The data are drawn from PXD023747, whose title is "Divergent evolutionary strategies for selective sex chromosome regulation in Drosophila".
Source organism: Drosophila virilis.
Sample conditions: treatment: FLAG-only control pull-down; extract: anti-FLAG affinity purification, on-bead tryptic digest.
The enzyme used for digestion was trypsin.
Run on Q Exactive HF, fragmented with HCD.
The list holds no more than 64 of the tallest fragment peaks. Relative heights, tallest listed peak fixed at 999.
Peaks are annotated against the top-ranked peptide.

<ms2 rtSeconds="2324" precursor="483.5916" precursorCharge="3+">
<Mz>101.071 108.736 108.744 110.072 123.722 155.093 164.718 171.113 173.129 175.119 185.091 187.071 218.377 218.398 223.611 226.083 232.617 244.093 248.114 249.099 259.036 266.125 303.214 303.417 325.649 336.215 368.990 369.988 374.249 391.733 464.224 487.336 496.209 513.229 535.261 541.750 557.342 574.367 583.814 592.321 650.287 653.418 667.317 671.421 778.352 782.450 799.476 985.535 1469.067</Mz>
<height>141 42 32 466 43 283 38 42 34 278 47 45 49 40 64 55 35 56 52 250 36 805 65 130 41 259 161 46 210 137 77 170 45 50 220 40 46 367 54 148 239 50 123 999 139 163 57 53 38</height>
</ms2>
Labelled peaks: 101.071 imm. Q, 110.072 imm. H, 175.119 y1, 185.091 internal PS, 187.071 internal AD, 223.611 b4-H2O 2+, 232.617 b4 2+, 244.093 internal DQ, 248.114 b2-H2O, 249.099 b2-NH3, 266.125 b2, 303.214 y2, 325.649 b6 2+, 336.215 y6 2+, 374.249 y3, 391.733 y7-NH3 2+, 464.224 b4, 487.336 y4, 513.229 internal PTADQ, 535.261 b5, 557.342 y5-NH3, 574.367 y5, 583.814 y11-NH3 2+, 592.321 y11 2+, 650.287 b6, 653.418 y6-H2O, 671.421 y6, 778.352 b7, 782.450 y7-NH3, 799.476 y7, 985.535 y9
Suggested sequence: HQPTADQPSLAKR (firm)
Molecular formula: C61H101N21O20 | Monoisotopic mass: 1447.7532 Da | Mass error: -0.1 ppm | Explained intensity: 82% | Cleavages seen: 10 of 12 | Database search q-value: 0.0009 | Source protein: Exosome complex component 10 homolog (Dvir\GJ23053, B4M173) | Protein positions: 739-751 | Neutral mass: 1447.753 Da | Residues whose order the peaks leave open: H1-Q2, P3-T4